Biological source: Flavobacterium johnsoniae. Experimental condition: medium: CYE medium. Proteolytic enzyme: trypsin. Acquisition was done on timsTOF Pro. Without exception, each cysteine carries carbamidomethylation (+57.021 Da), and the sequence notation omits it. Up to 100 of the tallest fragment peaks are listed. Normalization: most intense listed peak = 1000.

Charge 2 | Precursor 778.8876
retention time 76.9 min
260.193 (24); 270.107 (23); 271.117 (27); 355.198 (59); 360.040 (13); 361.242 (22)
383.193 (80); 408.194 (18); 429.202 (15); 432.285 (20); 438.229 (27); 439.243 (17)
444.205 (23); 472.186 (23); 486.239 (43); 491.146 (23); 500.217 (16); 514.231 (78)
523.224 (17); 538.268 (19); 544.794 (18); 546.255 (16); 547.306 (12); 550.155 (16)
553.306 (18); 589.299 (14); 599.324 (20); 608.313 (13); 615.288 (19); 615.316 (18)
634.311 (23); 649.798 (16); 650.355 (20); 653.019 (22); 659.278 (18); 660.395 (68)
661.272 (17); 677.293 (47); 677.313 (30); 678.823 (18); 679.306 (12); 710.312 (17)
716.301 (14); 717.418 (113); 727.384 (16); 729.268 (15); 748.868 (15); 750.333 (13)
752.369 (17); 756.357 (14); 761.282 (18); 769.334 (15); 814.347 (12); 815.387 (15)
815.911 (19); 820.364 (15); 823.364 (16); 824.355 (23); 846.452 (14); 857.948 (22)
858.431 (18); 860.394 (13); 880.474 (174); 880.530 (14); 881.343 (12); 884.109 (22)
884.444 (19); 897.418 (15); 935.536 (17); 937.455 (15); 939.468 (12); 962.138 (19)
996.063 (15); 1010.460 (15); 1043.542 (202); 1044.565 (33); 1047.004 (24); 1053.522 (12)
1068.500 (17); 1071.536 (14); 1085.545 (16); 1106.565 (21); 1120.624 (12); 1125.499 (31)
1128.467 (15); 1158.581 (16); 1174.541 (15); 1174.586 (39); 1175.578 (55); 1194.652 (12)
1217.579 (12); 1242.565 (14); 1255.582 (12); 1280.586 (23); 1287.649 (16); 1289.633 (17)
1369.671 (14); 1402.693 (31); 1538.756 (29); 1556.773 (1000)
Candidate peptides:
1. PGDLMYYGIDATIK [0.99]
Modifications: none | Molecular formula: C71H109N15O22S | Monoisotopic mass: 1555.7592 Da | Error: +0.9 ppm | Share of listed intensity explained: 33% | Bond coverage: 11 of 13 | Measured neutral mass: 1555.761 Da | Peptide ends: one end was not made by the enzyme | Stretches of unproven order: P1-G2, I13-K14
Fragment annotation: 260.19 -> y2; 270.11 -> b3; 355.20 -> a4; 361.24 -> y3; 383.19 -> b4; 408.19 -> int(LMY); 432.29 -> y4; 486.24 -> a5; 514.23 -> b5; 523.22 -> int(DLMY); 547.31 -> y5; 659.28 -> b6-H2O; 660.40 -> y6; 677.29 -> b6; 717.42 -> y7; 880.47 -> y8; 1010.46 -> b9; 1043.54 -> y9; 1125.50 -> b10; 1174.59 -> y10; 1287.65 -> y11; 1402.69 -> y12